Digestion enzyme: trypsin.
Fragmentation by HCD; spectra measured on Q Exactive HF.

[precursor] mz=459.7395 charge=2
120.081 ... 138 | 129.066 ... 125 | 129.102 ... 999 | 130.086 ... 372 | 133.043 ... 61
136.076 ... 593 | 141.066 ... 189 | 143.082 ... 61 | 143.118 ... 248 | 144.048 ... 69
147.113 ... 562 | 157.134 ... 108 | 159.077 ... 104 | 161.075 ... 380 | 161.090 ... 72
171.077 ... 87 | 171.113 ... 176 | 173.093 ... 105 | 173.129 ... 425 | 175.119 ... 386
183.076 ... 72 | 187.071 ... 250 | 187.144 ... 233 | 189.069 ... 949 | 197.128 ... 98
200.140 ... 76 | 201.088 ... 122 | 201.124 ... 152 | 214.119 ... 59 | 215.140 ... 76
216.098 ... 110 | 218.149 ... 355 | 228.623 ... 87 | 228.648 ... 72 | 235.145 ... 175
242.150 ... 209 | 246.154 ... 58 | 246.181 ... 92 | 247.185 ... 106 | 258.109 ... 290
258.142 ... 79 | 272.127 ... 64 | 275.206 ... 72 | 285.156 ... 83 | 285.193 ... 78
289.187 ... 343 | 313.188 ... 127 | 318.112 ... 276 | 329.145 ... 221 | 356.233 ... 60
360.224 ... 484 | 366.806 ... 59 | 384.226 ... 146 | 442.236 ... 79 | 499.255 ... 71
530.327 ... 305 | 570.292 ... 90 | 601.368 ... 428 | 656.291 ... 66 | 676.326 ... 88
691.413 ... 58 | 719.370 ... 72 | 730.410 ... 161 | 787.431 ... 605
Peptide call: MGEAAVAAAK 99%
Monoisotopic mass: 917.4641 Da
Error: +0.4 ppm
Bonds covered: 8 of 9
Observed mass: 917.464 Da
Fragment ions: {"129.10": "y1-H2O", "130.09": "y1-NH3", "143.08": "internal AA", "143.12": "internal AV-CO", "147.11": "y1", "159.08": "internal GE-CO", "161.08": "a2", "171.11": "internal AV", "173.09": "internal EA-CO", "183.08": "internal EA-H2O", "187.07": "internal GE", "189.07": "b2", "200.14": "y2-H2O", "201.09": "internal EA", "201.12": "y2-NH3", "214.12": "internal AAA", "218.15": "y2", "242.15": "internal AAV", "258.11": "internal GEA", "289.19": "y3", "313.19": "internal AAVA", "318.11": "b3", "329.15": "internal GEAA", "360.22": "y4", "530.33": "y6", "601.37": "y7", "730.41": "y8", "787.43": "y9"}